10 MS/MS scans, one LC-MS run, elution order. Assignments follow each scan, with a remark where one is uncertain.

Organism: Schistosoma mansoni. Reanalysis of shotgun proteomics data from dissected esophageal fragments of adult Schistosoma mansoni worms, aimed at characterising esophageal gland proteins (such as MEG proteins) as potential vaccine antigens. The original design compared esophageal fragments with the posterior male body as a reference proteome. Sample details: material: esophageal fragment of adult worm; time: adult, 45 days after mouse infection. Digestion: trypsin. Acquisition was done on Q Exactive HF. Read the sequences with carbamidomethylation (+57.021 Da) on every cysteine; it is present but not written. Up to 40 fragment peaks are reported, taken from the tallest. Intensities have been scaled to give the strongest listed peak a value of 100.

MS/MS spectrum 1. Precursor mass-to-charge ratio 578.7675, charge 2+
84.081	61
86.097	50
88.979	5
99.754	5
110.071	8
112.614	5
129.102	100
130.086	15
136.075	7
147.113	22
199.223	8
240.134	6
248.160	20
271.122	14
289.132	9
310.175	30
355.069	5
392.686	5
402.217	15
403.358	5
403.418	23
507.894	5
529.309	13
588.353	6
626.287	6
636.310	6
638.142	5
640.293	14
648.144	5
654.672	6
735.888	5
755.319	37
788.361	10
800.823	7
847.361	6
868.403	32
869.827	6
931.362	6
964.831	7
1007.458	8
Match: CKIDGGTDYK (very strong, 99%)
Molecular formula: C48H77N13O18S | Calculated monoisotopic mass: 1155.5230 Da | Cleavages seen: 5 of 9 | Measured neutral mass: 1155.520 Da | Order taken from the database: C1-K2, G5-D8
Peak labels: 84.08 = immonium K-NH3, 86.10 = immonium L/I, 129.10 = y1-H2O, 130.09 = y1-NH3, 136.08 = immonium Y, 147.11 = y1, 271.12 = b2-H2O, 289.13 = b2, 310.18 = y2, 402.22 = b3, 640.29 = y6, 755.32 = y7, 847.36 = b8, 868.40 = y8

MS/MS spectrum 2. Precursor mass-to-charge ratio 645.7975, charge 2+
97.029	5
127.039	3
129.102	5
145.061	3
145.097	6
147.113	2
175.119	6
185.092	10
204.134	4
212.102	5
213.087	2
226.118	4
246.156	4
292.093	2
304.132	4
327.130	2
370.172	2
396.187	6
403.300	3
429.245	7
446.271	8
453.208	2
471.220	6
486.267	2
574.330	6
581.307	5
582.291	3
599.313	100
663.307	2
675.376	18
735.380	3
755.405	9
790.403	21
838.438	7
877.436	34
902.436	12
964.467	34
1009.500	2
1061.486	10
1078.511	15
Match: DPNSSDTQSIAR (very strong, 99%)
Molecular formula: C50H83N17O23 | Calculated monoisotopic mass: 1289.5848 Da | Cleavages seen: 9 of 11 | Measured neutral mass: 1289.580 Da | Order taken from the database: D1-P2, S9-I10
Peak labels: 175.12 = y1, 185.09 = a2, 212.10 = internal PN, 213.09 = b2, 246.16 = y2, 327.13 = b3, 429.25 = y4-NH3, 446.27 = y4, 574.33 = y5, 675.38 = y6, 790.40 = y7, 877.44 = y8, 964.47 = y9, 1061.49 = y10-NH3, 1078.51 = y10

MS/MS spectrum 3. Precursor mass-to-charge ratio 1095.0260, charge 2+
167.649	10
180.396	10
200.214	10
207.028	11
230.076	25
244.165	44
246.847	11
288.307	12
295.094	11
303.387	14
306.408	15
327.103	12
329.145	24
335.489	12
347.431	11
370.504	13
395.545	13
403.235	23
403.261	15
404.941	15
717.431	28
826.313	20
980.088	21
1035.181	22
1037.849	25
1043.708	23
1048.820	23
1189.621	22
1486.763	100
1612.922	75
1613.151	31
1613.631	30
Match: NDVGTSEPSSSTRPIECKPK (weak, 60%)
Measured neutral mass: 2188.037 Da
Peak labels: 230.08 = b2, 244.17 = y2, 329.15 = b3, 1486.76 = y13

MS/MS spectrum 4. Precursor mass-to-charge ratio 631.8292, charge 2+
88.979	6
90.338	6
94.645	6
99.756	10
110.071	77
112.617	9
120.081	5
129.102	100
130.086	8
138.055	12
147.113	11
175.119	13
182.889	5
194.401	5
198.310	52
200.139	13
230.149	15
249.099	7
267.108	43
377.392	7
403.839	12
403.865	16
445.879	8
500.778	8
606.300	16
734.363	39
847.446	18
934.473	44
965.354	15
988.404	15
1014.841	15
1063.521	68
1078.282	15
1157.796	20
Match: AKESIQLSCAR (very strong, 99%)
Molecular formula: C51H91N17O18S | Calculated monoisotopic mass: 1261.6449 Da | Cleavages seen: 6 of 10 | Protein match: vesicle-fusing ATPase (G4VPD0) | Measured neutral mass: 1261.644 Da | Order taken from the database: A1-K2, L7-A10
Peak labels: 175.12 = y1, 200.14 = b2, 606.30 = y5, 734.36 = y6, 847.45 = y7, 934.47 = y8, 1063.52 = y9

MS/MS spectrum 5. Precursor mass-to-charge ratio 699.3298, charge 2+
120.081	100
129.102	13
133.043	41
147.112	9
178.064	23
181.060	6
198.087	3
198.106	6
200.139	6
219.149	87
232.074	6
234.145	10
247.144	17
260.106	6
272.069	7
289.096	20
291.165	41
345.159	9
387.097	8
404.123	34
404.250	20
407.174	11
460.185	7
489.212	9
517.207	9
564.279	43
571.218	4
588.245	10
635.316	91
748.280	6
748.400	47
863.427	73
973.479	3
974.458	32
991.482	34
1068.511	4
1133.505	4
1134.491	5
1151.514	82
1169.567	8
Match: FVCQDIACIGSK (very strong, 99%)
Molecular formula: C59H96N16O19S2 | Calculated monoisotopic mass: 1396.6479 Da | Cleavages seen: 10 of 11 | Protein match: Small ribosomal subunit protein eS17 (G4VH80) | Measured neutral mass: 1396.645 Da | Order taken from the database: F1-V2
Peak labels: 120.08 = immonium F, 129.10 = y1-H2O, 133.04 = immonium C(cam), 147.11 = y1, 219.15 = a2, 232.07 = internal AC, 234.15 = y2, 247.14 = b2, 260.11 = internal VC, 289.10 = internal CQ, 291.17 = y3, 345.16 = internal IAC, 404.12 = internal CQD, 404.25 = y4, 407.17 = b3, 460.19 = internal DIAC, 517.21 = internal CQDI, 564.28 = y5, 635.32 = y6, 748.40 = y7, 863.43 = y8, 973.48 = y9-H2O, 974.46 = y9-NH3, 991.48 = y9, 1133.51 = y10-H2O, 1134.49 = y10-NH3, 1151.51 = y10

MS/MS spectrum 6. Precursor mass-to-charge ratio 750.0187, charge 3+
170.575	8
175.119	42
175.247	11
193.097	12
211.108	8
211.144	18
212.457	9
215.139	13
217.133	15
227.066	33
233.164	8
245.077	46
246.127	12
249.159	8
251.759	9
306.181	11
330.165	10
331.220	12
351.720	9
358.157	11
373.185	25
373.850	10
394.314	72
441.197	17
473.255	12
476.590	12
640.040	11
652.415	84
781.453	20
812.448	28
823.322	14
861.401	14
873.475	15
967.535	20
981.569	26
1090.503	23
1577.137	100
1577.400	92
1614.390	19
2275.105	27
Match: EDLTPFQYGDDIPEAPERR (strong, 90%)
Molecular formula: C98H146N26O35 | Calculated monoisotopic mass: 2247.0444 Da | Cleavages seen: 5 of 18 | Protein match: Asparagine--tRNA ligase, cytoplasmic (G4LWW1) | Measured neutral mass: 2247.034 Da | Order taken from the database: E1-D2, T4-D11, I12-E17
Peak labels: 175.12 = y1, 227.07 = b2-H2O, 245.08 = b2, 330.17 = a3, 331.22 = y2, 358.16 = b3, 373.19 = internal PFQ, 441.20 = b4-H2O, 967.54 = y8

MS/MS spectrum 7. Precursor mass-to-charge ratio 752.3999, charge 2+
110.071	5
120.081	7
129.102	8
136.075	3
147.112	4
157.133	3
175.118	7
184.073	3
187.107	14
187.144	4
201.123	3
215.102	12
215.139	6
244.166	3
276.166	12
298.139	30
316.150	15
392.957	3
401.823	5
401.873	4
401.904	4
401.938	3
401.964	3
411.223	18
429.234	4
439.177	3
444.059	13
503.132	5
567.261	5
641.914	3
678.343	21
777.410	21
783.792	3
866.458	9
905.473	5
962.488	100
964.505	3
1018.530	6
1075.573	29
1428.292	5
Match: DVTLLGQVSSVETR (very strong, 99%)
Molecular formula: C63H110N18O24 | Calculated monoisotopic mass: 1502.7940 Da | Cleavages seen: 9 of 13 | Protein match: Peptidylglycine monooxygenase (A0A5K4FA92) | Measured neutral mass: 1502.785 Da | Order taken from the database: D1-V2, S9-E12
Peak labels: 175.12 = y1, 187.11 = a2, 187.14 = internal TL-CO, 201.12 = internal VT, 215.10 = b2, 215.14 = internal TL, 276.17 = y2, 298.14 = b3-H2O, 316.15 = b3, 411.22 = b4-H2O, 429.23 = b4, 678.34 = y6, 777.41 = y7, 905.47 = y8, 962.49 = y9, 1075.57 = y10

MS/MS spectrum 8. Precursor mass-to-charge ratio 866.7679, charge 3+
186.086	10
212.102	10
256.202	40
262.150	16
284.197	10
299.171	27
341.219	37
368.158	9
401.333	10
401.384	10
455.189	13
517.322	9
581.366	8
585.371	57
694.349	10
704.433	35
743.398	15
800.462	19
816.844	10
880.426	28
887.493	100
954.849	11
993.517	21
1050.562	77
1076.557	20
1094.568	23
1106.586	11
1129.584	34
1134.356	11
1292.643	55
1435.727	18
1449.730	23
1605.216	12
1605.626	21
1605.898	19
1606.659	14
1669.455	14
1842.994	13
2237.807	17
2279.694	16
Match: GGLVTHEWITPNNEYSSQPIISR (strong, 90%)
Molecular formula: C115H176N32O37 | Calculated monoisotopic mass: 2597.2874 Da | Cleavages seen: 9 of 22 | Measured neutral mass: 2597.282 Da | Order taken from the database: G1-E7, P11-E14, S17-Q18, P19-I21, S22-R23
Peak labels: 212.10 = internal PN, 262.15 = y2, 368.16 = internal THE, 455.19 = internal PNNE, 585.37 = y5, 694.35 = b7, 800.46 = y7, 880.43 = b8, 887.49 = y8, 993.52 = b9, 1050.56 = y9, 1076.56 = b10-H2O, 1094.57 = b10

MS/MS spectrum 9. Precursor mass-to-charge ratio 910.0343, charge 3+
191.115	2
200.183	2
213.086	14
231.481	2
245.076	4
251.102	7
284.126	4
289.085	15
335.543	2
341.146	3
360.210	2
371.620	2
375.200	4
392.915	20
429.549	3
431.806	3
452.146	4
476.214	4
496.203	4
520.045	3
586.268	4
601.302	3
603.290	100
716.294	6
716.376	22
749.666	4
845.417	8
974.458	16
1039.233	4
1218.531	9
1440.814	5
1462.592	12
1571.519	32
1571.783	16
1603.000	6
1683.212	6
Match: [+42.0106]-MDYPDPDAGYVDEDEEEIPMAER (strong, 90%)
Molecular formula: C115H166N26O47S2 | Calculated monoisotopic mass: 2727.0840 Da | Cleavages seen: 9 of 22 | Measured neutral mass: 2727.081 Da | Order taken from the database: M1-D2, P4-V11, D12-E13, D14-E15, P19-M20, A21-R23
Peak labels: 213.09 = internal PD, 245.08 = internal DE, 284.13 = internal PDA, 289.09 = b2, 341.15 = internal PDAG, 375.20 = y3, 452.15 = b3, 496.20 = internal PDPDA, 586.27 = y5-NH3, 603.29 = y5, 716.38 = y6, 845.42 = y7, 974.46 = y8, 1218.53 = y10, 1462.59 = y12

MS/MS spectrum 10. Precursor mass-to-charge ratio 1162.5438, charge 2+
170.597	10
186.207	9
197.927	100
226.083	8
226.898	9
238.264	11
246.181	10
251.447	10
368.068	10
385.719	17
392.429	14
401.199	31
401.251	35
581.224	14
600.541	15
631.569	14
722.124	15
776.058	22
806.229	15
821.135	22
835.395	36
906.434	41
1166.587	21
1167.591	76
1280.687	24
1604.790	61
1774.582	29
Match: DGIESNWENIFLACGATEAVK (weak, 60%)
Measured neutral mass: 2323.073 Da
Peak labels: 246.18 = y2, 835.40 = y8, 906.43 = y9, 1166.59 = y11